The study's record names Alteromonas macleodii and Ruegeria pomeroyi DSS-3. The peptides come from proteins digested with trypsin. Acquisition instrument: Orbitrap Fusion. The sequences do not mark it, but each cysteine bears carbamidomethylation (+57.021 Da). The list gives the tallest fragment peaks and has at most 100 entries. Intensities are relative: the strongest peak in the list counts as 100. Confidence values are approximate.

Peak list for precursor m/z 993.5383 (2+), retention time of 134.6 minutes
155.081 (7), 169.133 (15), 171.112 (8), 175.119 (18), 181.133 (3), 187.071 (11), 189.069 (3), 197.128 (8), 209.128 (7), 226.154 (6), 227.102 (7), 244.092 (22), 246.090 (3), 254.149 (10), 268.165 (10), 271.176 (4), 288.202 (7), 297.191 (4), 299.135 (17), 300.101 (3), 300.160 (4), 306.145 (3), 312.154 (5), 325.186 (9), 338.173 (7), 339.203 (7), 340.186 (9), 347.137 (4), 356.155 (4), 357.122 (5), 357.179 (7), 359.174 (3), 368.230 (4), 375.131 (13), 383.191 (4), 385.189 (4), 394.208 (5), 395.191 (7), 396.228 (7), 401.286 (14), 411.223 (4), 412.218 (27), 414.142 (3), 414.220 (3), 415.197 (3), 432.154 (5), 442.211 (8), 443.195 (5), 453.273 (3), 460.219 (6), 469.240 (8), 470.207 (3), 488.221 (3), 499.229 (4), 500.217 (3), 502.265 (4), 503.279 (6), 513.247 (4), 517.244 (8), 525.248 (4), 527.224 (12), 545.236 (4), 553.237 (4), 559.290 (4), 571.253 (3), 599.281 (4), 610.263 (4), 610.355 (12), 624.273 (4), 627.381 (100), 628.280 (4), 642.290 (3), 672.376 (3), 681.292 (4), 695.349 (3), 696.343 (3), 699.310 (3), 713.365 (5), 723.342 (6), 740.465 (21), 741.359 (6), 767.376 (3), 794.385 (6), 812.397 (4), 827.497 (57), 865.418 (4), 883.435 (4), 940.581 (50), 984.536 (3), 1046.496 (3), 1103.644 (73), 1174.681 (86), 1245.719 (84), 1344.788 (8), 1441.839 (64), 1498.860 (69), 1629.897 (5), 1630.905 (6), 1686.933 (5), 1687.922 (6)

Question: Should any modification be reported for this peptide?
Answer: No, there is none to report.

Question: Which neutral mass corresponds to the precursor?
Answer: The expression (m/z − 1.00728) × 2 evaluates to 1985.062 Da.

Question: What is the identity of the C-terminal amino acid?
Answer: Arginine (R)

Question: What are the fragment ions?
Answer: 175.12 -> y1, 288.20 -> y2, 401.29 -> y3, 627.38 -> y5, 740.47 -> y6, 827.50 -> y7, 940.58 -> y8, 1103.64 -> y9, 1174.68 -> y10, 1245.72 -> y11, 1344.79 -> y12, 1441.84 -> y13, 1498.86 -> y14, 1629.90 -> y15, 1686.93 -> y16, 171.11 -> b2, 357.18 -> b4, 488.22 -> b5, 545.24 -> b6, 642.29 -> b7, 741.36 -> b8, 812.40 -> b9, 883.44 -> b10, 1046.50 -> b11, 271.18 -> y2-17, 610.36 -> y5-17, 470.21 -> b5-18, 527.22 -> b6-18, 723.34 -> b8-18, 794.39 -> b9-18, 865.42 -> b10-18, 460.22 -> a5, 517.24 -> a6, 713.37 -> a8, 984.54 -> parent-18^2+, 155.08 -> GP internal, 169.13 -> PV-28 internal, 187.07 -> GE internal, 189.07 -> GM internal, 197.13 -> PV internal, 227.10 -> PE internal, 244.09 -> GEG internal, 246.09 -> GMG internal, 254.15 -> GPV internal, 268.17 -> PVA internal, 306.15 -> AAY internal, 325.19 -> GPVA internal, 339.20 -> PVAA internal, 340.19 -> IPE internal, 375.13 -> GEGM internal, 385.19 -> MGPV internal, 453.27 -> IPEI internal, 502.27 -> PVAAY internal, 1630.91 -> y15 iso1

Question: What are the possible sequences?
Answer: IGEGMGPVAAYLSIPEIIR, probability 99%

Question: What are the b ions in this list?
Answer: b2, b4, b5, b6, b7, b8, b9, b10 and b11.

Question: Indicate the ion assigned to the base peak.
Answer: For m/z 627.381, the assignment is y5: the last 5 residues (PEIIR), charge 1+.